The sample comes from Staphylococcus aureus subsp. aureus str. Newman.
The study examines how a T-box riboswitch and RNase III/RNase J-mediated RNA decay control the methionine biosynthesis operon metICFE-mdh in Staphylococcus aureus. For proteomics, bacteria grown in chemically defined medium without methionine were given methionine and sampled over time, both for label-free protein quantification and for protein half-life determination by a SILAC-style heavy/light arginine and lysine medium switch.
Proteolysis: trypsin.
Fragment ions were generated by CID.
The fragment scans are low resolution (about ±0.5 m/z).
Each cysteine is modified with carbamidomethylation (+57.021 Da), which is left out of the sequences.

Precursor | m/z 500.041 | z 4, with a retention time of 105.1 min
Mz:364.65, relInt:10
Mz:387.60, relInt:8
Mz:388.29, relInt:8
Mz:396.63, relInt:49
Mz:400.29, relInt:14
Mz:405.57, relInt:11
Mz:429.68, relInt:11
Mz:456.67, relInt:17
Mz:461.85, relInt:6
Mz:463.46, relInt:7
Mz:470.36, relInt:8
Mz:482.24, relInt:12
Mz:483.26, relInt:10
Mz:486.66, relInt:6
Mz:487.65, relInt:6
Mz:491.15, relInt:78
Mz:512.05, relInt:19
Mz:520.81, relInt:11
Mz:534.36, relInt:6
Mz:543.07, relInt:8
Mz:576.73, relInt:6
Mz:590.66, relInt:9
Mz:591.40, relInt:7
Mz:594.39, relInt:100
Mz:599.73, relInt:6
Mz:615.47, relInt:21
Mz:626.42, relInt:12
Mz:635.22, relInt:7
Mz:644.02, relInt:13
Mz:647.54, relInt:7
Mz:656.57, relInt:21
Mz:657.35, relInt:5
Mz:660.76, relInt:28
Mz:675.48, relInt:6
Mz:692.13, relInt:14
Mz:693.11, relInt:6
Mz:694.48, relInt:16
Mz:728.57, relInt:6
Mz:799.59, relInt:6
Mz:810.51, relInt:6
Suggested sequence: QK[+8.0142]DTETVFQLALPHLIK[+8.0142]
Match confidence: 99%
Modifications: a heavy SILAC label on K2 and a heavy SILAC label on K17
Monoisotopic mass: 1996.1328 Da
Explained intensity: 48%
Protein match: Glutamate--tRNA ligase (gltX, A6QEI0)
Position in protein: 331-347
Organism: Staphylococcus aureus
Observed mass: 1996.135 Da
Order not shown by the fragments: Q1-E5, P13-K17
Interpreted peaks:
* 396.63 = y10+++
* 400.29 = y7++
* 456.67 = y8++
* 520.81 = y9++
* 594.39 = y10++
* 599.73 = b10++
* 615.47 = y5
* 626.42 = b11-H2O++
* 644.02 = y11++
* 692.13 = b12++
* 694.48 = y12++
* 728.57 = y6
* 799.59 = y7
* 810.51 = b7